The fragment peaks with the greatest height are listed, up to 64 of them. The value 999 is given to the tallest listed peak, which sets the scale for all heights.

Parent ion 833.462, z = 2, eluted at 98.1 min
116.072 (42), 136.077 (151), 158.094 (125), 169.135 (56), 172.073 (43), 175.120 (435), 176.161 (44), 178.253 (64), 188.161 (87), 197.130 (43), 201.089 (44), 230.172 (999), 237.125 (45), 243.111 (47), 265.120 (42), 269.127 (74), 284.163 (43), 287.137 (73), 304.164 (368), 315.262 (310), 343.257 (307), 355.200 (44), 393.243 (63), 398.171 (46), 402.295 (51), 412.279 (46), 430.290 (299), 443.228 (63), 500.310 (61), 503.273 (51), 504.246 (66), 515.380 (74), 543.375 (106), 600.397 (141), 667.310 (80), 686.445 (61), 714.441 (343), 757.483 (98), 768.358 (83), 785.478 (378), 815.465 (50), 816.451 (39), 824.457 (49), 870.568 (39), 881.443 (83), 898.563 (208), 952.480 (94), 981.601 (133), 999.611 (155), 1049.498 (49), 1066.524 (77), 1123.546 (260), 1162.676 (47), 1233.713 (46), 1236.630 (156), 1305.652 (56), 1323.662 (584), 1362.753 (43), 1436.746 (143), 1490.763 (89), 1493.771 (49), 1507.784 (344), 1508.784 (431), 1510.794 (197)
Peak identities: immonium Y 136.08 | y1-NH3 158.09 | internal GN 172.07 | y1 175.12 | internal AE 201.09 | whole tag 230.17 | internal TY-CO 237.13 | internal GNA 243.11 | internal TY 265.12 | y2-NH3 287.14 | y2 304.16 | a1 315.26 | b1 343.26 | a2 402.30 | b2-H2O 412.28 | b2 430.29 | y4 504.25 | a3 515.38 | b3 543.38 | b4 600.40 | y5 667.31 | a5 686.45 | b5 714.44 | a6 757.48 | y6 768.36 | b6 785.48 | parent-H2O²⁺ 824.46 | a7 870.57 | y7 881.44 | b7 898.56 | y8 952.48 | b8-H2O 981.60 | b8 999.61 | y9-NH3 1049.50 | y9 1066.52 | y10 1123.55 | b9 1162.68 | b10 1233.71 | y11 1236.63 | y12-H2O 1305.65 | y12 1323.66 | b11 1362.75
Sequences that fit:
1) [+229.1629]-ISLGNALTYAEER 0.99
Calculated mass: 1664.8936 Da
Share of listed intensity explained: 76%
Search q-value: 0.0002
Protein: Precorrin-6y C5,15-methyltransferase (Decarboxylating), CbiE subunit (Dhaf_1296, B8G234)
Protein positions: 214-226
Taxon: Desulfitobacterium hafniense
Neutral mass: 1664.909 Da
Order not shown by the fragments: none

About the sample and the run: Source species: Desulfitobacterium hafniense DCB-2. The sample: strain: DCB-2; material: cells; extract: OFF-Gel peptide fraction; fraction: 02. The proteins were cleaved with trypsin. Instrument and fragmentation method: Orbitrap Fusion Lumos, HCD.